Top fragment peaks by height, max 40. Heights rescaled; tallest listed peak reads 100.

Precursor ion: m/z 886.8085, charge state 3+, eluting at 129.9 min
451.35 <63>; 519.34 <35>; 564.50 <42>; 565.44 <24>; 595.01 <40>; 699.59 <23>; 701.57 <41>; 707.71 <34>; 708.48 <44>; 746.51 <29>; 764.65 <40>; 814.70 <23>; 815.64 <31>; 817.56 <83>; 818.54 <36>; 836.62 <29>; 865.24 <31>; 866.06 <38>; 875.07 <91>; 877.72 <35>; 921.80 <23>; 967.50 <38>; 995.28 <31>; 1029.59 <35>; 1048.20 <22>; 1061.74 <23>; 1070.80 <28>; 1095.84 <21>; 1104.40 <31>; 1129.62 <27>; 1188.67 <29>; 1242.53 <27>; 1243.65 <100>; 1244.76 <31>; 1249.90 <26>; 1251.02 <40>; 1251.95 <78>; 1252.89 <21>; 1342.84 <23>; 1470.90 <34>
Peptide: (tmtpro)-VDINAPDVDVQGPDW(diox)HLK(tmtpro) 85%
Modifications: a TMTpro tag on the N-terminus, dioxidation on W15 and a TMTpro tag on K18; Elemental formula: C106[13C]14H186N26[15N]4O37; Monoisotopic mass: 2657.3946 Da; Observed mass: 2657.404 Da
Fragment annotation:
y1+ +K(tmtpro) 451.35
y2+ +L 564.50
y3+ +H 701.57
y7+ 1188.67
y7++ 595.01
y9++ +VQ 708.48
y11++ +VD 815.64
y13++ +PD 921.80
y16++ +INA 1070.80
b2+ +(tmtpro)-VD 519.34
b4+ +IN 746.51
b5+ +A 817.56
b7+ +PD 1029.59
b9+ +VD 1243.65
b10+ +V 1342.84
b11+ +Q 1470.90
b12++ +G 764.65
b16++ 1048.20
b17++ +L 1104.40
y9-H2O++ 699.59
y16-H2O++ 1061.74
b17-H2O++ 1095.84
b5+ 13C 818.54
b9+ 13C 1244.76

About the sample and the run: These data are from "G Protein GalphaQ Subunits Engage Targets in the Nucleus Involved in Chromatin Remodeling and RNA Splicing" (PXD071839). Taxon: Homo sapiens. Recorded for this sample: strain: HEK293A; material: cells; extract: streptavidin pulldown of biotinylated proteins; multiplexed conditions: Galphaq(Q209L)-TurboID, Galphaq(wild type)-TurboID, TurboID-CaaX control. The protease used was trypsin. Acquired on Orbitrap Fusion with CID. Fragment masses are of low resolution, good to about 0.5 m/z.